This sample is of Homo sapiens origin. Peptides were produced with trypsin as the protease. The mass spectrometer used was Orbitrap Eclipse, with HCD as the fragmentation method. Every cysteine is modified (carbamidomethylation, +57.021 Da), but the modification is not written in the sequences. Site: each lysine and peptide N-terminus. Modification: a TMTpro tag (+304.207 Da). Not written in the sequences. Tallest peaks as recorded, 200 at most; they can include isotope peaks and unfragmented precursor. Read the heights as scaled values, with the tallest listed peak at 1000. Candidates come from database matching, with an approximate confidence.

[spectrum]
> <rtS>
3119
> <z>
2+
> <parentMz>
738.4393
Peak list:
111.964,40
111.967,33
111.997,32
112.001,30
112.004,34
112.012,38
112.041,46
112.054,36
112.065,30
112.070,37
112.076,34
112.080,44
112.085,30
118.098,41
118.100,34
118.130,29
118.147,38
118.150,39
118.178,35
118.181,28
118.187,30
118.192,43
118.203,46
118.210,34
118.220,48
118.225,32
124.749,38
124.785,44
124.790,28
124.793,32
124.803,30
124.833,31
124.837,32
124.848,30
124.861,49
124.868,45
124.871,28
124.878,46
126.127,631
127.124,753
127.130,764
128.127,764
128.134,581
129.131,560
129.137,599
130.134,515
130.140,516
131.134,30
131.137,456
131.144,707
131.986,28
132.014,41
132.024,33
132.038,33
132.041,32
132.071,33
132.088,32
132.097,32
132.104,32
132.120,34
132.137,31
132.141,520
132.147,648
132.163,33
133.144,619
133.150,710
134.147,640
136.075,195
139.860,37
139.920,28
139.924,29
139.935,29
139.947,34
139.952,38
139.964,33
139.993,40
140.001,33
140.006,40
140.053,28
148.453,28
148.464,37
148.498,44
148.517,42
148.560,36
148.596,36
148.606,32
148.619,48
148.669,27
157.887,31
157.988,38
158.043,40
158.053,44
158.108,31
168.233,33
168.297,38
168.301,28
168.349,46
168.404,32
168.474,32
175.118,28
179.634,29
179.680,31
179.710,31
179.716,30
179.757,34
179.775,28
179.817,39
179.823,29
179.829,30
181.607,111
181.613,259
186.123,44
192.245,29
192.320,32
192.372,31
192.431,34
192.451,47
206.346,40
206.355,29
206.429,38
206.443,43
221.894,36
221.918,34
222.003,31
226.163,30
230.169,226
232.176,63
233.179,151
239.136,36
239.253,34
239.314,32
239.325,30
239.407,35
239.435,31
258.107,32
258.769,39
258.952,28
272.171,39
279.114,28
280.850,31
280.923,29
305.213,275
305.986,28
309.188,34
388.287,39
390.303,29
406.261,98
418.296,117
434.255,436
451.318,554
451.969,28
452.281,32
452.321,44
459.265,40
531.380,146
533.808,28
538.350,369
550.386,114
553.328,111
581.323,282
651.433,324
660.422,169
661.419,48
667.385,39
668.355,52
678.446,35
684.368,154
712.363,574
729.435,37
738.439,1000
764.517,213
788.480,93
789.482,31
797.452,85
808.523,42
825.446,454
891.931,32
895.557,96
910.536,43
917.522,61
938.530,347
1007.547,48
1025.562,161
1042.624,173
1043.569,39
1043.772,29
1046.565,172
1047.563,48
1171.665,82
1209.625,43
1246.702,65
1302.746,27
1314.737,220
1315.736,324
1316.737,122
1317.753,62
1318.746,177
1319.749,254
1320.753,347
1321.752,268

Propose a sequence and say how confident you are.
EFMLLSK (confidence 99%)

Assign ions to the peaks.
738.439	prec++
127.130	tag reporter
128.127	tag reporter
127.124	tag reporter
133.150	tag reporter
131.144	tag reporter
132.147	tag reporter
134.147	tag reporter
126.127	tag reporter
133.144	tag reporter
129.137	tag reporter
128.134	tag reporter
712.363	b3
129.131	tag reporter
451.318	y1
132.141	tag reporter
130.140	tag reporter
130.134	tag reporter
131.137	tag reporter
825.446	b4
434.255	b1
538.350	y2
938.530	b5
651.433	y3
581.323	b2
305.213	intact tag
764.517	y4
1042.624	y6
1025.562	b6
684.368	a3
553.328	a2
406.261	a1
895.557	y5
797.452	a4
1007.547	b6-H2O
452.321	y1 iso1
910.536	a5
729.435	prec-H2O++
132.137	tag reporter
131.134	tag reporter
279.114	int(FM)
Further peaks fit a co-eluting peptide: LIEQEEYLNVQVK/3 at m/z 738.43, with b2 531.380, y2 550.386, b3 660.422, y3 678.446, b4 788.480, b5 917.522, b6 1046.565, b7 1209.625